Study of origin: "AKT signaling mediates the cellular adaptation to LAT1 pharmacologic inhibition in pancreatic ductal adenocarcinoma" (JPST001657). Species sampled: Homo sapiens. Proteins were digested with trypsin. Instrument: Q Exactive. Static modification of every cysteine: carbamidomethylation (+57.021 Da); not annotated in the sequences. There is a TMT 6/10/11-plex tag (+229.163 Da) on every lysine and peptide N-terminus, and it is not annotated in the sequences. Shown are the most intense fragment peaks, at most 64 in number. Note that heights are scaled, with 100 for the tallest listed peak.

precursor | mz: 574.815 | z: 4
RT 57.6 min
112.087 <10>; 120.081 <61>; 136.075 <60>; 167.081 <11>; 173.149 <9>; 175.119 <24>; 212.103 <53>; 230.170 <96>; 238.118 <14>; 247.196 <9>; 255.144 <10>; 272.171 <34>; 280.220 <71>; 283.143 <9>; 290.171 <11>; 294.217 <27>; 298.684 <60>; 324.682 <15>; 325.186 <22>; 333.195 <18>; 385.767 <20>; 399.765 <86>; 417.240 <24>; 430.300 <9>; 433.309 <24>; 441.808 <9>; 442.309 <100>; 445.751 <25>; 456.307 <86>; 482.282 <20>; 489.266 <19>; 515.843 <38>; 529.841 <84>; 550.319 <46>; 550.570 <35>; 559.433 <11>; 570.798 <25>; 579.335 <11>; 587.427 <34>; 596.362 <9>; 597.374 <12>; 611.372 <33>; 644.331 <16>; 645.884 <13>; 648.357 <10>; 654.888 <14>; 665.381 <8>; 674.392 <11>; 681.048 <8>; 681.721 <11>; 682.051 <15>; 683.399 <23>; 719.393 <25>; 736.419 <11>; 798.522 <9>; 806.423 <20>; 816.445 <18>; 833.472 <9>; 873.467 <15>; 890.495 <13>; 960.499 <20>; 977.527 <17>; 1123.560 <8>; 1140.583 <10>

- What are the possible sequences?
  KPNIFYSGPAS(+79.97)PARPR
Assignment confidence: very high

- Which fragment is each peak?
  175.12 [y1], 272.17 [y2], 596.36 [y5], 298.68 [y5(2+)], 587.43 [b1], 294.22 [b1(2+)], 798.52 [b3], 399.77 [b3(2+)], 456.31 [b4(2+)], 529.84 [b5(2+)], 611.37 [b6(2+)], 654.89 [b7(2+)], 683.40 [b8(2+)], 255.14 [y2-NH3], 482.28 [y4-NH3], 579.34 [y5-NH3], 290.17 [y5-NH3(2+)], 665.38 [y6-H3PO4], 333.20 [y6-H3PO4(2+)], 736.42 [y7-H3PO4], 833.47 [y8-H3PO4], 417.24 [y8-H3PO4(2+)], 890.50 [y9-H3PO4], 445.75 [y9-H3PO4(2+)], 977.53 [y10-H3PO4], 489.27 [y10-H3PO4(2+)], 1140.58 [y11-H3PO4], 570.80 [y11-H3PO4(2+)], 644.33 [y12-H3PO4(2+)], 806.42 [y15-H3PO4(2+)], 645.88 [b7-H2O(2+)], 674.39 [b8-H2O(2+)], 559.43 [a1], 550.32 [p-H3PO4(4+)], 212.10 [internal PN], 325.19 [internal PNI], 112.09 [immonium R-NH3], 120.08 [immonium F], 136.08 [immonium Y], 230.17 [tag ion], 550.57 [p-H3PO4(4+)+i]

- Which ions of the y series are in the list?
  y1, y2 and y5.

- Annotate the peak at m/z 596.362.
  The peak at m/z 596.362 belongs to y5, i.e. the last 5 residues (PARPR), charge 1+.

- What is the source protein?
  ATPase family AAA domain-containing protein 2 (ATAD2, Q6PL18), residues 317 to 332.